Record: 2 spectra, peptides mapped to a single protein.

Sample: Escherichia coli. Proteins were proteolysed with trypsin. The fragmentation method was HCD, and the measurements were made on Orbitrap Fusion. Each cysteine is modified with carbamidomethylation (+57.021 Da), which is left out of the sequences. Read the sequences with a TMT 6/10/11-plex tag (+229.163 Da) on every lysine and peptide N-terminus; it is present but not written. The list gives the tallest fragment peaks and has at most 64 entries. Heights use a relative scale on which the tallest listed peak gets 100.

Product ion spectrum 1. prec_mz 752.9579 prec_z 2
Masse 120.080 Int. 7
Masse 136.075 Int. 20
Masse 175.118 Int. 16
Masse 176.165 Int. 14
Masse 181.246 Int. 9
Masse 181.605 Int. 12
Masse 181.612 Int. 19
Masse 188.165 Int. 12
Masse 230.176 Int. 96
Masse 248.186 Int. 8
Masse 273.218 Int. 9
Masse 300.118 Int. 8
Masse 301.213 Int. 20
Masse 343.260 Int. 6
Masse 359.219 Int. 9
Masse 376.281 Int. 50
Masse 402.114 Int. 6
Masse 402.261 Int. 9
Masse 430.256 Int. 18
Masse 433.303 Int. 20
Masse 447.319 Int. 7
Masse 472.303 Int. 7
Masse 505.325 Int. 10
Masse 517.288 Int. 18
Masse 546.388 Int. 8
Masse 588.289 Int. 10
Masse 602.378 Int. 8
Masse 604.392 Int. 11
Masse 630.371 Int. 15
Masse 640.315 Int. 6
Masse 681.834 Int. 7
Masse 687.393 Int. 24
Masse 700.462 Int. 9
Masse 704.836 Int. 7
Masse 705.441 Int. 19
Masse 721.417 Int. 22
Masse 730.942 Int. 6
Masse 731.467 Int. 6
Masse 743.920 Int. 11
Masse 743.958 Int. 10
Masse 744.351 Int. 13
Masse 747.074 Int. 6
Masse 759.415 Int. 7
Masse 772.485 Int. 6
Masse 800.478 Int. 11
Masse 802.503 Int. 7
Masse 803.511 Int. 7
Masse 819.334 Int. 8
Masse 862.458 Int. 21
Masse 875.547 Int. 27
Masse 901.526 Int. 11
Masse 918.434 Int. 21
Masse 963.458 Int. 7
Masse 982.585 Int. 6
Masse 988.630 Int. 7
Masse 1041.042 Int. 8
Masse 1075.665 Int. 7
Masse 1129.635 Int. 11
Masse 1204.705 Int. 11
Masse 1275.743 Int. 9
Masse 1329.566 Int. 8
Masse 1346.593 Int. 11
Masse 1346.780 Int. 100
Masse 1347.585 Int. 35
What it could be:
1) AESIGITVEK	99%
Peaks accounted for: {"273.218": "a1+", "301.213": "b1+", "376.281": "y1+", "402.261": "a2+", "430.256": "b2+", "505.325": "y2+", "517.288": "b3+", "602.378": "a4+", "604.392": "y3+", "630.371": "b4+", "687.393": "b5+", "705.441": "y4+", "743.958": "parent-H2O++", "772.485": "a6+", "800.478": "b6+", "875.547": "y6+", "901.526": "b7+", "982.585": "b8-H2O+", "988.630": "y7+", "1075.665": "y8+", "1129.635": "b9+", "1204.705": "y9+"}

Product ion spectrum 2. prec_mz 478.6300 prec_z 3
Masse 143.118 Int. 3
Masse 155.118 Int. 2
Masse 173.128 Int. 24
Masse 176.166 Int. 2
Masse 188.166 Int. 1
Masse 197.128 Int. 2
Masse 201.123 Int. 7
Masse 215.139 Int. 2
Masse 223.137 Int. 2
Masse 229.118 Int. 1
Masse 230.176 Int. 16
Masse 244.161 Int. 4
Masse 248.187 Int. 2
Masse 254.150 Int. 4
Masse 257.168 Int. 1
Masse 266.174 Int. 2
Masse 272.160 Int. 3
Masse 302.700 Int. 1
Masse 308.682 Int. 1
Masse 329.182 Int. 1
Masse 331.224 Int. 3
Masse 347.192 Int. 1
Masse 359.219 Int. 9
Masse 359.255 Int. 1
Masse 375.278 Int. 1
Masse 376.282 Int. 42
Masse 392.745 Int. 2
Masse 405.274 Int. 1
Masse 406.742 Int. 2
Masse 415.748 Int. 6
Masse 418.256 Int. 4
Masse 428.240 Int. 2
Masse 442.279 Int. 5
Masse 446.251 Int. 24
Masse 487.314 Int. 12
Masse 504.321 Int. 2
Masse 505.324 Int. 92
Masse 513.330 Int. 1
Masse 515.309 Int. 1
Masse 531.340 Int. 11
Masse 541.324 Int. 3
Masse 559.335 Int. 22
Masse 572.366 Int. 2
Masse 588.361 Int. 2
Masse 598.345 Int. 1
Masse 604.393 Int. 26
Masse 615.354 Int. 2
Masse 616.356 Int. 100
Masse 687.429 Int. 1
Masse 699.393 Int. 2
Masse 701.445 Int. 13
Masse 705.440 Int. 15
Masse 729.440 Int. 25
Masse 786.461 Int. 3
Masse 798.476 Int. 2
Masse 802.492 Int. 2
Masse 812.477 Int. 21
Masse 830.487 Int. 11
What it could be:
1) ESIGITVEK	99%
Peaks accounted for: {"244.161": "y2-H2O++", "302.700": "y3++", "331.224": "a1+", "359.219": "b1+", "359.255": "y1-NH3+", "376.282": "y1+", "418.256": "a2+", "428.240": "b2-H2O+", "446.251": "b2+", "487.314": "y2-H2O+", "505.324": "y2+", "531.340": "a3+", "541.324": "b3-H2O+", "559.335": "b3+", "588.361": "a4+", "598.345": "b4-H2O+", "604.393": "y3+", "616.356": "b4+", "687.429": "y4-H2O+", "701.445": "a5+", "705.440": "y4+", "729.440": "b5+", "802.492": "a6+", "812.477": "b6-H2O+", "830.487": "b6+"}

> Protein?
Lysine--tRNA ligase, heat inducible (lysU, P0A8N6).

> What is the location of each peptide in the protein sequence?
AESIGITVEK (355-364), ESIGITVEK (356-364).

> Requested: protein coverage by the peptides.
The protein has 505 residues and they cover 10 of them (2%).